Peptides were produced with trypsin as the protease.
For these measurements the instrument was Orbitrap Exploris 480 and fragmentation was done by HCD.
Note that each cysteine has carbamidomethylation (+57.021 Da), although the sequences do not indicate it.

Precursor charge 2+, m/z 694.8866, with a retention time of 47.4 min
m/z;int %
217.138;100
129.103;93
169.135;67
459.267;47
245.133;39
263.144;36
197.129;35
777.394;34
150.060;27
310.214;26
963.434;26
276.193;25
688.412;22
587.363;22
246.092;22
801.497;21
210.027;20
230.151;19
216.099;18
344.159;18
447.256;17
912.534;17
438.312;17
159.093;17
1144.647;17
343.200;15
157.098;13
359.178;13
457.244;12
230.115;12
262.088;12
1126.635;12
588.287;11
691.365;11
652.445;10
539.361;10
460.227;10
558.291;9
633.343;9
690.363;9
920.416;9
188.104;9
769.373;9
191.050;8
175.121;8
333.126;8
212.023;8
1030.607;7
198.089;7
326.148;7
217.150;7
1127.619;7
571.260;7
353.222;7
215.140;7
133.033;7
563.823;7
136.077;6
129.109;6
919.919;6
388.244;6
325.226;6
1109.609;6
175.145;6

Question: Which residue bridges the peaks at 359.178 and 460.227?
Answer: They sit 101.049 apart, and that matches threonine (T) (residue mass 101.048).

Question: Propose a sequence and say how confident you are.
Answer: IMNTQLTKPVLM [0.99]

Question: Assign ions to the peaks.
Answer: 217.138 -> a2; 459.267 -> y4; 245.133 -> b2; 263.144 -> y2; 150.060 -> y1; 310.214 -> internal PVL; 688.412 -> y6; 587.363 -> y5; 801.497 -> y7; 344.159 -> internal NTQ; 912.534 -> y8-NH3; 438.312 -> internal KPVL; 1144.647 -> y10; 343.200 -> internal TQL; 359.178 -> b3; 457.244 -> b8-NH3^2+; 1126.635 -> b10; 588.287 -> b5; 460.227 -> b4; 1030.607 -> y9; 326.148 -> internal NTQ-H2O; 1127.619 -> y10-NH3; 571.260 -> b5-NH3; 563.823 -> b10^2+; 325.226 -> internal KPV; 1109.609 -> b10-NH3